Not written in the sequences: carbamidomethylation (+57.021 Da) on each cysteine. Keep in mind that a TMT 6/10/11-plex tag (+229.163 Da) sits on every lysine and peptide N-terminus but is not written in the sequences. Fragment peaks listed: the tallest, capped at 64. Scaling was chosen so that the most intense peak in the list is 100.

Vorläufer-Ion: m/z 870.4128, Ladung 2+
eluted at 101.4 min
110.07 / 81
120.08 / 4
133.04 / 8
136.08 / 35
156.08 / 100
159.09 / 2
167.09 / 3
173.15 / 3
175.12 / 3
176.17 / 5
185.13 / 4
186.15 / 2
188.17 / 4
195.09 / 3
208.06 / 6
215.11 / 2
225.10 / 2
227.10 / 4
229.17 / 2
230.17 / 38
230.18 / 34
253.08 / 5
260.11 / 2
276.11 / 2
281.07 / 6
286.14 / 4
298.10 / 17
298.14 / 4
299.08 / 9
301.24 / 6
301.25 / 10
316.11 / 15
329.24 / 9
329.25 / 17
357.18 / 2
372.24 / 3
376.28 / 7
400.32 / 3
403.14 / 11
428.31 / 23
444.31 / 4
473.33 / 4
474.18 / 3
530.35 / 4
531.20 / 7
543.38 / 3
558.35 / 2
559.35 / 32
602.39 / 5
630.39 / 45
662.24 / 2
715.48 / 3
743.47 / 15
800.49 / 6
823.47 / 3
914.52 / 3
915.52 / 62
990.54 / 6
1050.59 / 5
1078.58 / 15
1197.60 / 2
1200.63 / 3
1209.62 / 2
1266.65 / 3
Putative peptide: VVMALGDYMGASCH [almost certain]
PTMs: only the fixed ones; Mass error: +3.8 ppm; Bonds covered: 13 of 13; Organism: Homo sapiens; Termini: one end was not made by the enzyme; Order taken from the database: none
Fragment matches: 156.08 -> y(1), 110.07 -> imm(H), 915.52 -> b(7), 630.39 -> b(4), 230.17 -> tag ion, 136.08 -> imm(Y), 559.35 -> b(3), 428.31 -> b(2), 298.10 -> y(2)-H2O, 316.11 -> y(2), 743.47 -> b(5), 1078.58 -> b(8), 403.14 -> y(3), 329.24 -> b(1), 133.04 -> imm(C(cam)), 531.20 -> y(5), 301.24 -> a(1), 800.49 -> b(6), 1050.59 -> a(8), 602.39 -> a(4), 286.14 -> int. LGD, 185.13 -> int. AL, 474.18 -> y(4), 400.32 -> a(2), 715.48 -> a(5), 1266.65 -> b(10), 260.11 -> int. MGA, 1209.62 -> b(9), 662.24 -> y(6), 357.18 -> int. ALGD

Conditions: Species: Homo sapiens. Sample details: run type: fraction series; material: cells; fraction: 7. For digestion, trypsin was used. Spectra were acquired by HCD fragmentation; the instrument was Q Exactive HF.